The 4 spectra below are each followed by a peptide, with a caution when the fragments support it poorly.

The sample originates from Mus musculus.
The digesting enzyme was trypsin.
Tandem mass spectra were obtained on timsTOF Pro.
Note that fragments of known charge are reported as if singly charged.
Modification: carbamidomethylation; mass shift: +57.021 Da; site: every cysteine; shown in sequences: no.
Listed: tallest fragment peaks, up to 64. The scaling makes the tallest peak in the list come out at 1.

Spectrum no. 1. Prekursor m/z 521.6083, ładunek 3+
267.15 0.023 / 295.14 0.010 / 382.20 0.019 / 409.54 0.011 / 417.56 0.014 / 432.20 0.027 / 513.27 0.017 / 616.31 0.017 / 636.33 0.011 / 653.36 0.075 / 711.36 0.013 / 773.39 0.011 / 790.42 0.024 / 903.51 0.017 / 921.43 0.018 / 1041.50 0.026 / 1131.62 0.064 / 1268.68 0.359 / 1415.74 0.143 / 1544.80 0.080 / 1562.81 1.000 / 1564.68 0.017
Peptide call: FFHDILHTK(hib)YR
Match probability: 85%
Next best: something else (confidence 15%)
Mods: hydroxyisobutyrylation on K9
Annotated peaks:
| m/z | ion |
|---|---|
| 267.15 | a2 |
| 295.14 | b2 |
| 432.20 | b3 |
| 636.33 | y4-NH3 |
| 653.36 | y4 |
| 773.39 | b6 |
| 790.42 | y5 |
| 903.51 | y6 |
| 1131.62 | y8 |
| 1268.68 | y9 |
| 1415.74 | y10 |
| 1562.81 | prec |

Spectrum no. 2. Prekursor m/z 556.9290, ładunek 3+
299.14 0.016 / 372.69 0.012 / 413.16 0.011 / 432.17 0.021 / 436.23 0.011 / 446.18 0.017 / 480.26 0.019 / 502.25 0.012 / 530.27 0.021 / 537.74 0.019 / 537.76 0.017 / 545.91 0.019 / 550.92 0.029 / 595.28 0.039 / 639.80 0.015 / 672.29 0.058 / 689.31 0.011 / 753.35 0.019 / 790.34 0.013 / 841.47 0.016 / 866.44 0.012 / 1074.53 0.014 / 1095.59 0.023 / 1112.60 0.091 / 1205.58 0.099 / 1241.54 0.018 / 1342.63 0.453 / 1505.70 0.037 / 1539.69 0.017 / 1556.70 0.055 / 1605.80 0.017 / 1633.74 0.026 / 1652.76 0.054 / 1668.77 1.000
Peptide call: YYHMAHGK(hib)DFASR
Match probability: 90%
Mods: hydroxyisobutyrylation on K8
From protein: Dihydrolipoyl dehydrogenase, mitochondrial (Dld, O08749)
Specificity: one end was not made by the enzyme
Annotated peaks:
| m/z | ion |
|---|---|
| 299.14 | a2 |
| 432.17 | int. YHM |
| 446.18 | b3-H2O |
| 480.26 | y4 |
| 502.25 | y8^2+ |
| 537.74 | b8^2+ |
| 550.92 | prec-H2O^3+ |
| 595.28 | y5 |
| 753.35 | y12^2+ |
| 866.44 | y7 |
| 1074.53 | y9 |
| 1205.58 | y10 |
| 1342.63 | y11 |
| 1505.70 | y12 |

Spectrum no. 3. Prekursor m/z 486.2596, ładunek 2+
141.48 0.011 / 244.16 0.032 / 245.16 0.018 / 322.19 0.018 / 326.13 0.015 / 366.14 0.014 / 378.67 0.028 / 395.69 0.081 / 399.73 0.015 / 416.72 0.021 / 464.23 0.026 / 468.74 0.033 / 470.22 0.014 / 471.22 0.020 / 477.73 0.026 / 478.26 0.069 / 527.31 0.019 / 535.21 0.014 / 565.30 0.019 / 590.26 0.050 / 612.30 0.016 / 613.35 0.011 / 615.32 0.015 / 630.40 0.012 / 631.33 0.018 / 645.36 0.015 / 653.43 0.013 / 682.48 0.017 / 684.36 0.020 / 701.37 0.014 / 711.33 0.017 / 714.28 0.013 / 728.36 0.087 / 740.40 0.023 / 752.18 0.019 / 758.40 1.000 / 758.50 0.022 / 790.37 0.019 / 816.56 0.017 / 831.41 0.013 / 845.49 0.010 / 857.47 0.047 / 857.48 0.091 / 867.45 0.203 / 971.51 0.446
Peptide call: NVGK(hib)QDPK
Match probability: 90%
Mods: hydroxyisobutyrylation on K4
From protein: 26S proteasome non-ATPase regulatory subunit 14 (Psmd14, O35593)
Annotated peaks:
| m/z | ion |
|---|---|
| 244.16 | y2 |
| 470.22 | y4-NH3 |
| 684.36 | y5-NH3 |
| 701.37 | y5 |
| 711.33 | b6-NH3 |
| 728.36 | b6 |
| 740.40 | y6-H2O |
| 758.40 | y6 |
| 857.47 | y7 |
| 971.51 | prec |

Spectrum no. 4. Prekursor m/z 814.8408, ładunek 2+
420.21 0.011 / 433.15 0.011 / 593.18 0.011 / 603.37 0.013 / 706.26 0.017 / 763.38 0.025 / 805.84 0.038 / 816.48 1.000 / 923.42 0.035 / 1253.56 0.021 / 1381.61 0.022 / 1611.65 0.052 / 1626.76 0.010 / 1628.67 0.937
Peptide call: CSQGCICK(hib)EASDK
Match probability: 40%
Next best: something else (confidence 60%)
Annotated peaks:
| m/z | ion |
|---|---|
| 420.21 | y4 |
| 433.15 | b4 |
| 593.18 | b5 |
| 706.26 | b6 |
| 763.38 | y6 |
| 805.84 | prec-H2O^2+ |
| 923.42 | y7 |
| 1253.56 | y10 |
| 1381.61 | y11 |
| 1628.67 | prec |